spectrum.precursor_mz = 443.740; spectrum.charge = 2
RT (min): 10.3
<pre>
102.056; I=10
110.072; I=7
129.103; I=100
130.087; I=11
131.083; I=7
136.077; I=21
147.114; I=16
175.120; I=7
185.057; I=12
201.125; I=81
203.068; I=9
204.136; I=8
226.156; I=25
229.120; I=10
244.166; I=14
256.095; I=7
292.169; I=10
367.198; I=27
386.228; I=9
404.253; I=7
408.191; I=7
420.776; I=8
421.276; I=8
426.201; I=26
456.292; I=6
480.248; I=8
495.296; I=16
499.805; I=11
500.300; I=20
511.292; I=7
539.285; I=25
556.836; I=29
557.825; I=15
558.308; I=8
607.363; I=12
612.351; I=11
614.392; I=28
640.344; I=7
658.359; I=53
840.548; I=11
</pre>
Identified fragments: [(147.11, "y1"), (204.14, "y2"), (367.20, "y3"), (495.30, "y4"), (658.36, "y5"), (386.23, "y6(2+)"), (229.12, "b2"), (129.10, "y1-H2O"), (130.09, "y1-NH3"), (201.13, "a2"), (136.08, "Y immonium")]
Putative IDs:
* DLYKYGK	99%
PTMs: none
Molecular formula: C42H63N9O12
Calculated mass: 885.4596 Da
Backbone bonds with an ion: 6 of 6
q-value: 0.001
From protein: glutamate synthase (NADPH) (DEACI_1341, A0A8S0W2H4)
Residues the ladder does not order: none

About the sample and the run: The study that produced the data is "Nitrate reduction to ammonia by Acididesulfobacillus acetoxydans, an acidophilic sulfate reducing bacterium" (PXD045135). The sample was taken from Acididesulfobacillus acetoxydans. Sample details: strain: DSM 29876; material: cells; medium: anoxic basal medium with glycerol and yeast extract; time: mid-exponential phase; treatment: nitrate as electron acceptor (20 mM nitrate). The enzyme used for digestion was trypsin. Setup: Orbitrap Exploris 480, HCD.